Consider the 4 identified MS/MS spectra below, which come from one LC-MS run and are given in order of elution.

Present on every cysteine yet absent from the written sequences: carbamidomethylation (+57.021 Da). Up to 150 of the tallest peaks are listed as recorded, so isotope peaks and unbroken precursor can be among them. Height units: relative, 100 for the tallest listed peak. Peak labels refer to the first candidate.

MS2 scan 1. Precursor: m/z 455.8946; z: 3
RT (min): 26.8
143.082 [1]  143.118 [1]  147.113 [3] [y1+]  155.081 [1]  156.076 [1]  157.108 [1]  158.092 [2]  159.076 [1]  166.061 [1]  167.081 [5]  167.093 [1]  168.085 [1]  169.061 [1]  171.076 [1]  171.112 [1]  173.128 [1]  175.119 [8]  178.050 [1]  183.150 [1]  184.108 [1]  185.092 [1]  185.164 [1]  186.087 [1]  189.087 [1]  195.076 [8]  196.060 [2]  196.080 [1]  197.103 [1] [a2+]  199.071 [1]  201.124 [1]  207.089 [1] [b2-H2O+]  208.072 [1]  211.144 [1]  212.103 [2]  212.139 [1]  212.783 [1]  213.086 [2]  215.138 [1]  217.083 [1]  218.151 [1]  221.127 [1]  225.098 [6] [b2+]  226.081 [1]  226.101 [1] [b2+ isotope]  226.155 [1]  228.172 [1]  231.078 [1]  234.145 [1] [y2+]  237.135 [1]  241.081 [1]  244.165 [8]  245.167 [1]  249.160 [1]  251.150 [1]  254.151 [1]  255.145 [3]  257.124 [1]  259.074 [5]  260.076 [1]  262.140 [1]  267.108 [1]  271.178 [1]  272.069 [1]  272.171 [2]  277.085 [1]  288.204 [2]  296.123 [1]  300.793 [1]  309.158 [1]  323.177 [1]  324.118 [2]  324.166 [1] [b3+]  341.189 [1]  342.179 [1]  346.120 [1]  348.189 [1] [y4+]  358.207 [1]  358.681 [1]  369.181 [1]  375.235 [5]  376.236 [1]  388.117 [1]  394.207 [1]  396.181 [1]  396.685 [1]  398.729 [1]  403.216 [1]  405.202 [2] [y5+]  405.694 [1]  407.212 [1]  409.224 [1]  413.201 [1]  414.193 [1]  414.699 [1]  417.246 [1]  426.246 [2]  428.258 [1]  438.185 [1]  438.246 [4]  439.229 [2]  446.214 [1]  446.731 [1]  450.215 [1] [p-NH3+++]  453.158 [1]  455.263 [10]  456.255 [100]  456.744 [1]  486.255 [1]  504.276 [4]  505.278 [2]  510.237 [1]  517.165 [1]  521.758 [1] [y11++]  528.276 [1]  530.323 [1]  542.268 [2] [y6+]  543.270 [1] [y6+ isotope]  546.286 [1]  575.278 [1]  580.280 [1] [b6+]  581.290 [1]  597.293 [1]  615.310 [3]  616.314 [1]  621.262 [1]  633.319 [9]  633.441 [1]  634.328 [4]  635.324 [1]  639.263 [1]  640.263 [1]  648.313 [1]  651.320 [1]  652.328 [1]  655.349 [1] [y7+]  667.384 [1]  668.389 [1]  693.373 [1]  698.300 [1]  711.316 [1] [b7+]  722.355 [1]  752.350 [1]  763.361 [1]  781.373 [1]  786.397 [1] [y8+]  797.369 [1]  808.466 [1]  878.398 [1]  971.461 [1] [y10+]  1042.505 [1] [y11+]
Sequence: SHVAGQMLHGGGSK (0.90)
From protein: Carnitine O-acetyltransferase (Crat, Q704S8) | Taxon: Rattus norvegicus

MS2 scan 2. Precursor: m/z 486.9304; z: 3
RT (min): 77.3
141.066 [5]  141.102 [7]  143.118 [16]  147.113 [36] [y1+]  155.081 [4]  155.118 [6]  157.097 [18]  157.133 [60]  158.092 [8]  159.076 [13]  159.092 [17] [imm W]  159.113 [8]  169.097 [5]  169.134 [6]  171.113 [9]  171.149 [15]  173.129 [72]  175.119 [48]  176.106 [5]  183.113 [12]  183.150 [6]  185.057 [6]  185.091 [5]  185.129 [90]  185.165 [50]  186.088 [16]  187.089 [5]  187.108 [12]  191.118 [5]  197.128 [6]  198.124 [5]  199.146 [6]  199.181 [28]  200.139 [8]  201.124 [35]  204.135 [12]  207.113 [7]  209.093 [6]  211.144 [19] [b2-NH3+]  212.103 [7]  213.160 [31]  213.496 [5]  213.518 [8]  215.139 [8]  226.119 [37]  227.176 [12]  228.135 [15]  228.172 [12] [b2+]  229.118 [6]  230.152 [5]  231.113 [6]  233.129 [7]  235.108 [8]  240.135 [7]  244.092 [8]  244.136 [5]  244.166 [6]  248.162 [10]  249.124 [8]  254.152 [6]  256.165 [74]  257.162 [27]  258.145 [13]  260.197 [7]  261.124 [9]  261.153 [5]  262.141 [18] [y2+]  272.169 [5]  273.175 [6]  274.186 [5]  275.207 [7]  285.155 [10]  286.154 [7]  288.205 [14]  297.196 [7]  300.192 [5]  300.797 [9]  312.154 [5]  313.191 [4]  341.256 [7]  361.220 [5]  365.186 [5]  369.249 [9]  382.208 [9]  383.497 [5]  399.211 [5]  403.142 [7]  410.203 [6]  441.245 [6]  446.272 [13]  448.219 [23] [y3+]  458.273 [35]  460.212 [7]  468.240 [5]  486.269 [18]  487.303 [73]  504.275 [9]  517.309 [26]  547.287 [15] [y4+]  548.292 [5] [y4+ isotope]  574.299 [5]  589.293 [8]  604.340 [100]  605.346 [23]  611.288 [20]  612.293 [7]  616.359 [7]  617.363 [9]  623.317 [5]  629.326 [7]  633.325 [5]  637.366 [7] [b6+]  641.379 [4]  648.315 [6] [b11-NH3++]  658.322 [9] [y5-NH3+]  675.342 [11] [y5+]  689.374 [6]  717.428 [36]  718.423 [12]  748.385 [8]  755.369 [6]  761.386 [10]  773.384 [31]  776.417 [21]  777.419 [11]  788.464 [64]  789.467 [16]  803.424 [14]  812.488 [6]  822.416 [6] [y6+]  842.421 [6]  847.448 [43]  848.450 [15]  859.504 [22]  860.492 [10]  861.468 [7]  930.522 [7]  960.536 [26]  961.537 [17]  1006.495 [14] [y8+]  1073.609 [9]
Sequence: VKPQPSFQVWDK (0.90)
From protein: Beta-galactoside alpha-2,6-sialyltransferase 1 (St6gal1, P13721) | Taxon: Rattus norvegicus

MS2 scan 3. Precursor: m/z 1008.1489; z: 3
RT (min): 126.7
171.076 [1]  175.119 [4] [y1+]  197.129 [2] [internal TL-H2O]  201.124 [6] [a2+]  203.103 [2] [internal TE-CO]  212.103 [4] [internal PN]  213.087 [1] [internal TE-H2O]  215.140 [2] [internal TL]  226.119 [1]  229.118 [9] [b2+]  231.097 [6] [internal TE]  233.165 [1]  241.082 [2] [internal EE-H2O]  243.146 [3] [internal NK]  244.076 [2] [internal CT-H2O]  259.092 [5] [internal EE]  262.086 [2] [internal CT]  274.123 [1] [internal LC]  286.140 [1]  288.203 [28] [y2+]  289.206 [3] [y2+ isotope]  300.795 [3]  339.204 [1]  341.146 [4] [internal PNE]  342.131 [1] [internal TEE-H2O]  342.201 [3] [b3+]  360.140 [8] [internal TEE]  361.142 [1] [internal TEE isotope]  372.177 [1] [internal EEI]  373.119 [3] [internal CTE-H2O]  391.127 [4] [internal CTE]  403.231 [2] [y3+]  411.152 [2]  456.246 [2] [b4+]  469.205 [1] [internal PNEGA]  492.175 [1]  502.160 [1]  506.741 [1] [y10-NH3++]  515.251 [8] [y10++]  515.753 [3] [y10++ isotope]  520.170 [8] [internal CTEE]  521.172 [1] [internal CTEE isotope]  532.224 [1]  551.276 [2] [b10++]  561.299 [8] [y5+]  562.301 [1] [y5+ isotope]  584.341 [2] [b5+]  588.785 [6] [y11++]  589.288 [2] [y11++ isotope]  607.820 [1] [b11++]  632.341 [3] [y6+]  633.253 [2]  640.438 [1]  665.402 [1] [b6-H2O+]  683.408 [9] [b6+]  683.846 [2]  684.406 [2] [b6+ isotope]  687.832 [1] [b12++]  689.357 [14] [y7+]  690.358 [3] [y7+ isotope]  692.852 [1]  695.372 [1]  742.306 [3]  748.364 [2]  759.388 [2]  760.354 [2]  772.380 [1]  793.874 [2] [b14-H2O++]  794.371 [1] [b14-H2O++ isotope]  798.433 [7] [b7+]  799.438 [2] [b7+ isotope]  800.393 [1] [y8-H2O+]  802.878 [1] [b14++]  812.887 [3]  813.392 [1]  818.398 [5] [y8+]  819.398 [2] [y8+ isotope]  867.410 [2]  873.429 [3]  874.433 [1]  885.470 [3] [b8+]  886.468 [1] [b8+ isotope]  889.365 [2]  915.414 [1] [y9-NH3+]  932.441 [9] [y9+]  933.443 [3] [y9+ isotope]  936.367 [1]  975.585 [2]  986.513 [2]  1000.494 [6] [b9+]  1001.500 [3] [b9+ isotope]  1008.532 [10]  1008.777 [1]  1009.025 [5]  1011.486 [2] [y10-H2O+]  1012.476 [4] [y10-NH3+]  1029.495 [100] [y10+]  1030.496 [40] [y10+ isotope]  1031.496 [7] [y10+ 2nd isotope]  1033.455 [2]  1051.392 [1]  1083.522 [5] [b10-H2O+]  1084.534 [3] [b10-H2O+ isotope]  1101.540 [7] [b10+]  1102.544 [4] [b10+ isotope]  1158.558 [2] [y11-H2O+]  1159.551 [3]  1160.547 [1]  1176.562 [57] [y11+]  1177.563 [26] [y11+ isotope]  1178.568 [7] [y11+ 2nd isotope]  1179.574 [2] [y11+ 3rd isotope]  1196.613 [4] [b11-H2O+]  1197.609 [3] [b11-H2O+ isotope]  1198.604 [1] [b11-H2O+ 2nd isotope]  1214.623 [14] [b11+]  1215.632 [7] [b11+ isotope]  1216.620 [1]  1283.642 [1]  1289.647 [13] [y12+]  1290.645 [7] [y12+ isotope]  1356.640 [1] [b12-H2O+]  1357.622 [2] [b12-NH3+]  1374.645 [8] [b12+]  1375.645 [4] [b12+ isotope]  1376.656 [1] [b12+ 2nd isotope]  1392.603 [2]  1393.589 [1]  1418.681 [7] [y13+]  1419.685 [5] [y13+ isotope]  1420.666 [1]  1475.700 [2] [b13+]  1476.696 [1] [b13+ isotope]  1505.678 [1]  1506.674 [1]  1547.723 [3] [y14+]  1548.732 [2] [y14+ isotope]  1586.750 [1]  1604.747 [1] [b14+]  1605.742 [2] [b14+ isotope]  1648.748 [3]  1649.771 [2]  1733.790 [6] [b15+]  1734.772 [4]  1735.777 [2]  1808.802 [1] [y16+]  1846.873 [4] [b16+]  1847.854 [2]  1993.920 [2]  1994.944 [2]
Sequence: DLLNKVDSDTLCTEEIFPNEGAGTDLR (0.99)
From protein: NADH-ubiquinone oxidoreductase 75 kDa subunit, mitochondrial (Ndufs1, Q66HF1) | Taxon: Rattus norvegicus

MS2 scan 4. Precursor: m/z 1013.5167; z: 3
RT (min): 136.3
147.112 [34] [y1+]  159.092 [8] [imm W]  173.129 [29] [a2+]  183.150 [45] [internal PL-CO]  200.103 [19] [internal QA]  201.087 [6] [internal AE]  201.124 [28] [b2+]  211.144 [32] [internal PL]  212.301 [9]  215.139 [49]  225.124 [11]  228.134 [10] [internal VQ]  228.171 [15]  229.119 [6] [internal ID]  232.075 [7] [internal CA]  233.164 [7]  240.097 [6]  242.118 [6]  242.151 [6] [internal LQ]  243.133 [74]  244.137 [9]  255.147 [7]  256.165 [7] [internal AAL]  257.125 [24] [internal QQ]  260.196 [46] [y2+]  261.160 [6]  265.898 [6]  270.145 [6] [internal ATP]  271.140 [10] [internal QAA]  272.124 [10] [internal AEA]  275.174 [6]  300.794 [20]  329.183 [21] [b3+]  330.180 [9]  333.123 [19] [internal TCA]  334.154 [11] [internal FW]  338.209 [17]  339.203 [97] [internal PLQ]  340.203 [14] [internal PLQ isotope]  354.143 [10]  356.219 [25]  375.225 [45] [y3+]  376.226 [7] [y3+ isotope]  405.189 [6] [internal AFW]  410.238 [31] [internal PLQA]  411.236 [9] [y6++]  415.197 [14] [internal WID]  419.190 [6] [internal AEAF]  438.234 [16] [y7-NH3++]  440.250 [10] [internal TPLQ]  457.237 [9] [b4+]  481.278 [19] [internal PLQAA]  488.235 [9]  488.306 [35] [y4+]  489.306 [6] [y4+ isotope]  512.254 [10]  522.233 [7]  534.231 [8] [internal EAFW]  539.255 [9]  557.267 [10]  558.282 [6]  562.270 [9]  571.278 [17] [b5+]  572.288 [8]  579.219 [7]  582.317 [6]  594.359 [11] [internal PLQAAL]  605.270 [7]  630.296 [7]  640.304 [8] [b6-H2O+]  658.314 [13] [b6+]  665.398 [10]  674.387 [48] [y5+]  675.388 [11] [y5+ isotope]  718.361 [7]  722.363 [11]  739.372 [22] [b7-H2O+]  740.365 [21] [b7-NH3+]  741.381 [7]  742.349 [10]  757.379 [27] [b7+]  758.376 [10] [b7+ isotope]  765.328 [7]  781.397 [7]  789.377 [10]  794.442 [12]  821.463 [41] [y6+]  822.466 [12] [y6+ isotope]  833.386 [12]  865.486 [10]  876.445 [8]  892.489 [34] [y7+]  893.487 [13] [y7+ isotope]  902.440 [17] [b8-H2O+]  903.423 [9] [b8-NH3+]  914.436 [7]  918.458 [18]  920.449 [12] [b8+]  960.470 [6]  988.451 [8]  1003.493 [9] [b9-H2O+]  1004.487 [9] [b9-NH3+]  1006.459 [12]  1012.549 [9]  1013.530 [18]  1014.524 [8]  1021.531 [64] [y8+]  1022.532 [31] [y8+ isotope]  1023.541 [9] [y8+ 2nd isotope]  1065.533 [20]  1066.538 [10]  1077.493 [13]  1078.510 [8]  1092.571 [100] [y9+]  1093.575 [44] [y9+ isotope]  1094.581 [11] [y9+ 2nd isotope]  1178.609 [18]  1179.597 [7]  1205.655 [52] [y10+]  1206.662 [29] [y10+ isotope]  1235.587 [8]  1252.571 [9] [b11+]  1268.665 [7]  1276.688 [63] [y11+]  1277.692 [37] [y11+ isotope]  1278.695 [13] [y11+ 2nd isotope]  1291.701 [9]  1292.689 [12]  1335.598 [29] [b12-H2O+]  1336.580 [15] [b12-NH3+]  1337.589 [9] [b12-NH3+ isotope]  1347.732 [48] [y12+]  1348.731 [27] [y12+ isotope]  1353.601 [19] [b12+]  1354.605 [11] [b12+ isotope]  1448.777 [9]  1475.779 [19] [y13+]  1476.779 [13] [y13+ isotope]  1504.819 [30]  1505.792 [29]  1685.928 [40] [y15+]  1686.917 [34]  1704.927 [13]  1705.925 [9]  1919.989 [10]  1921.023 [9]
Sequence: TVQQNSVYTCATPLQAALAEAFWIDIK (0.99)
Another precursor seems to contribute: ELLFSVDNSISQSIGGVILFHETLYQK, charge 3, m/z 1013.20; its peaks: b2+ 243.133, b3+ 356.219, b8+ 918.458, y8+ 1065.533, y10+ 1291.701, y13+ 1504.819, y15+ 1704.927

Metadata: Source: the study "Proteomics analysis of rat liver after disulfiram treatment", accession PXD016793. In terms of species, the sample is from Rattus norvegicus. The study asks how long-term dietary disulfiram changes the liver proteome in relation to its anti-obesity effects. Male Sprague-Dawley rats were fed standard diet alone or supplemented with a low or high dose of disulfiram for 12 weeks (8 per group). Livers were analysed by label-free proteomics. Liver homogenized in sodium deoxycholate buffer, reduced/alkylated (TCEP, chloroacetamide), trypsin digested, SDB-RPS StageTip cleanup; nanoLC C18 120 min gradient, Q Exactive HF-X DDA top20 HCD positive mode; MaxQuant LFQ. The sample: strain: Sprague-Dawley; material: liver; treatment: disulfiram; dose: 100 mg/kg body weight; medium: standard diet; time: 12 weeks. enzyme=trypsin. The fragments were produced by HCD.